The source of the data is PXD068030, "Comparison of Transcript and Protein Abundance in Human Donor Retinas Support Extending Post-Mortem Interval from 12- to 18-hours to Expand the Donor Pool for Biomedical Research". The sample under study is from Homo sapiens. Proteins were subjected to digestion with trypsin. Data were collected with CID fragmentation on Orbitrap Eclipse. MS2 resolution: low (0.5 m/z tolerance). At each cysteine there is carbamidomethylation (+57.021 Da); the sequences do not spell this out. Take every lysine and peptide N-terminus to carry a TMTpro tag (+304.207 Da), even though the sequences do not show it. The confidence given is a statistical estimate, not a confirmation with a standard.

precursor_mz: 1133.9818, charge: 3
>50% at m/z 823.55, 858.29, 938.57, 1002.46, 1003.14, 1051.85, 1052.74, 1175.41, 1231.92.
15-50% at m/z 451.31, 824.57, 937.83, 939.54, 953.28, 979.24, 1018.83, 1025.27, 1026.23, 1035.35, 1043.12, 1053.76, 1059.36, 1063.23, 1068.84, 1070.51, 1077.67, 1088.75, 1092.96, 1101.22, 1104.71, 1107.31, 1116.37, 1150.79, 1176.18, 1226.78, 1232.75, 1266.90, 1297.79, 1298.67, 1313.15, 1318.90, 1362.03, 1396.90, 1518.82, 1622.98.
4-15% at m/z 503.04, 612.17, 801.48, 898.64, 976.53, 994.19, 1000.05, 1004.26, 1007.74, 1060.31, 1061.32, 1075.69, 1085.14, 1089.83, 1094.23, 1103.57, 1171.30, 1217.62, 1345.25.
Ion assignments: 451.31 y1, 823.55 y5, 938.57 y6, 1150.79 y8, 1297.79 y9, 1396.90 y10, 1088.75 b8, 1217.62 b9, 1318.90 b10, 1518.82 b12, 953.28 b16^2, 1002.46 b17^2, 1175.41 b20^2, 1231.92 b21^2, 801.48 b13-18^2, 858.29 b14-18^2, 1043.12 b18-18^2, 1051.85 y7 or b18^2, 824.57 y5 M+1, 939.54 y6 M+1, 1298.67 y9 M+1
Ranked matches:
1. VVVSTNIAETSLTIDGVVFVIDPGFAK (fairly high, 90%)
PTMs: only the fixed ones; Matched intensity: 50%; Bond coverage: 12 of 26; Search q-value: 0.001; Observed mass: 3398.924 Da; Residues whose order the peaks leave open: V1-A8, S11-L12, T13-G16, P23-A26